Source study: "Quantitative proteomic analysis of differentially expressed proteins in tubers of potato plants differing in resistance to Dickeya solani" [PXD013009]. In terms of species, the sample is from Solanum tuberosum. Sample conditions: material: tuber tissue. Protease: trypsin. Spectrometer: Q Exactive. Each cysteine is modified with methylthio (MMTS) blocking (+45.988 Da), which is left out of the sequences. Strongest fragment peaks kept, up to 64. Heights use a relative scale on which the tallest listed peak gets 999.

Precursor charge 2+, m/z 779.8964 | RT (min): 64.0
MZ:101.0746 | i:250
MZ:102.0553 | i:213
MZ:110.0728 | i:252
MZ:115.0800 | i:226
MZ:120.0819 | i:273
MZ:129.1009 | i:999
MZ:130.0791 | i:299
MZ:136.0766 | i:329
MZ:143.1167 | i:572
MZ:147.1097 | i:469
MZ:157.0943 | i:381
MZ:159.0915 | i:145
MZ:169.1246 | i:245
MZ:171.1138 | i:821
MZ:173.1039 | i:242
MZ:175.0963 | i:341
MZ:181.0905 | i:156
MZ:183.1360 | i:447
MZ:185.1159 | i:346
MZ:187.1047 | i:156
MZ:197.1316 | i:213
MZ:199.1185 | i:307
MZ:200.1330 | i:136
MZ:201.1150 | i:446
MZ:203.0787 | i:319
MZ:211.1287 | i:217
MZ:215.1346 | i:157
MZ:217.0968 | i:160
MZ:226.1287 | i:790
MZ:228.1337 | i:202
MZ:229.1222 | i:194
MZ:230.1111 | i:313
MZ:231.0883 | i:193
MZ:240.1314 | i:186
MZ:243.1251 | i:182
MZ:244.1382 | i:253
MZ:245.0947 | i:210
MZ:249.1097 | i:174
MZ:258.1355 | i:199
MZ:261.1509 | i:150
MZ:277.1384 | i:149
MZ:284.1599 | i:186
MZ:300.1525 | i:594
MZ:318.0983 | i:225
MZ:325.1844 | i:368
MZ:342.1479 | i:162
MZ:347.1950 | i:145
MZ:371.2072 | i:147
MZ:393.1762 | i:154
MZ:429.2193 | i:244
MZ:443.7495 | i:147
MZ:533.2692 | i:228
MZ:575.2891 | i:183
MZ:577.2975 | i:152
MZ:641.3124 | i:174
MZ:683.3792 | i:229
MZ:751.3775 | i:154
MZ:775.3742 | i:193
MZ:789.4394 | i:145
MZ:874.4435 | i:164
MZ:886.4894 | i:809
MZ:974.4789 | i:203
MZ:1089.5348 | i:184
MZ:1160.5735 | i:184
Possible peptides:
- AVEVASQVNQWAEK, 99%
Modifications: none
Calculated mass: 1557.7787 Da
Precursor error: -0.3 ppm
Share of listed intensity explained: 26%
Cleavages seen: 8 of 13
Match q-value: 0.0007
Precursor neutral mass: 1557.778 Da
Stretches of unproven order: A1-V2, S6-Q7, N9-Q10, A12-K14
Peak annotations:
y3	347.1950
y4	533.2692
y6	775.3742
y7	874.4435
y9	1089.5348
y10	1160.5735
b2	171.1138
b3	300.1525
y1-H2O	129.1009
y7-NH3++	429.2193
a2	143.1167
immonium E	102.0553
immonium W	159.0915